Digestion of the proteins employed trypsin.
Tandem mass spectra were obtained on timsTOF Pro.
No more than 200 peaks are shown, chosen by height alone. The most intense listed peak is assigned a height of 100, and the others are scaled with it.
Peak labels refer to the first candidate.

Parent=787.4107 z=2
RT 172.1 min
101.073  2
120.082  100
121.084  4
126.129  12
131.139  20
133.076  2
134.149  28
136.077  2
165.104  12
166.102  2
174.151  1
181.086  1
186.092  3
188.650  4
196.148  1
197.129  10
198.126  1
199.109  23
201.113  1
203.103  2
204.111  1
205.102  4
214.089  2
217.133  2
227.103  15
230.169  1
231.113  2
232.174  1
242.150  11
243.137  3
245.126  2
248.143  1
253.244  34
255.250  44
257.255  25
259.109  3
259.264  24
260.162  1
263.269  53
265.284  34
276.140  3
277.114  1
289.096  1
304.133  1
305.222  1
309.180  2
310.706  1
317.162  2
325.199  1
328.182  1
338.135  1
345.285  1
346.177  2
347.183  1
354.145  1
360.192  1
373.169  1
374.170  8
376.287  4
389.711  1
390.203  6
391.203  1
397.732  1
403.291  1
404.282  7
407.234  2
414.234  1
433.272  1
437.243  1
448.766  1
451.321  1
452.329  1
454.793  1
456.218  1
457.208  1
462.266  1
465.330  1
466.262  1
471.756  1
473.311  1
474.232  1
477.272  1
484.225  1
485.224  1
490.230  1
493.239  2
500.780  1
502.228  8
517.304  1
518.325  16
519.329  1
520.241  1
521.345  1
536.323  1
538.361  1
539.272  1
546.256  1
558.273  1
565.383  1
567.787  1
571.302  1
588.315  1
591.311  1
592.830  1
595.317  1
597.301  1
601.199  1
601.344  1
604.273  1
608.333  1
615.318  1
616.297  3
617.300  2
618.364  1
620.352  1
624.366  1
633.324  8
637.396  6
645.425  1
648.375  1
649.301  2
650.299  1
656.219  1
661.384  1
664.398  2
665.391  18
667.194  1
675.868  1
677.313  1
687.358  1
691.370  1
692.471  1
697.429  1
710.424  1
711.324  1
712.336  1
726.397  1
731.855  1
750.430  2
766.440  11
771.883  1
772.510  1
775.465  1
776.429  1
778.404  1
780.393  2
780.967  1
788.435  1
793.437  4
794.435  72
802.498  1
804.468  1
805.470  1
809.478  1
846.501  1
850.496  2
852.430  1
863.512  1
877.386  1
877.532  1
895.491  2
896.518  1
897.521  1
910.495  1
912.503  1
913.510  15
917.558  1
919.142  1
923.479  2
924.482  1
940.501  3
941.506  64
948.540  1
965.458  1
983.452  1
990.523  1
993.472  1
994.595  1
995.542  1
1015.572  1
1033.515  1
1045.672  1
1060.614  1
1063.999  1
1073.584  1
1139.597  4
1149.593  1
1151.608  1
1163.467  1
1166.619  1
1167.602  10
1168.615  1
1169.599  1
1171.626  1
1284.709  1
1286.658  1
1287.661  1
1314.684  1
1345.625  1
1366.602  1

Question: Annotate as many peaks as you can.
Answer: F immonium at 120.08 | b4 at 794.44 | b5 at 941.51 | reporter ion at 134.15 | int(PE-CO) at 199.11 | reporter ion at 131.14 | b3 at 665.39 | b2 at 518.33 | int(PE) at 227.10 | a5 at 913.51 | reporter ion at 126.13 | a4 at 766.44 | y2-H2O at 242.15 | b7 at 1167.60 | y5 at 633.32 | int(PEFQ) at 502.23 | int(EFP) at 374.17 | b1 at 404.28 | a3 at 637.40 | y3-NH3 at 390.20 | a1 at 376.29 | F immonium iso1 at 121.08 | y2-NH3 at 243.14 | y5-NH3 at 616.30 | y6 at 780.39 | y3 at 407.23 | int(FP-CO) at 217.13 | int(FP) at 245.13 | y5-NH3 iso1 at 617.30 | b7-H2O at 1149.59 | b2 iso1 at 519.33 | prec-H2O++ at 778.40 | b3-NH3 at 648.38 | b4-H2O at 776.43 | y3-NH3 iso1 at 391.20 | y5-H2O at 615.32 | b7 iso1 at 1168.62 | y2 at 260.16

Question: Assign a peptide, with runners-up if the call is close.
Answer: (tmtpro)-VNFEFPEFQL, 99%

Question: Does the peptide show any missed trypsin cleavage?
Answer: None were missed.

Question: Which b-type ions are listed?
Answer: b1, b2, b3, b4, b5 and b7.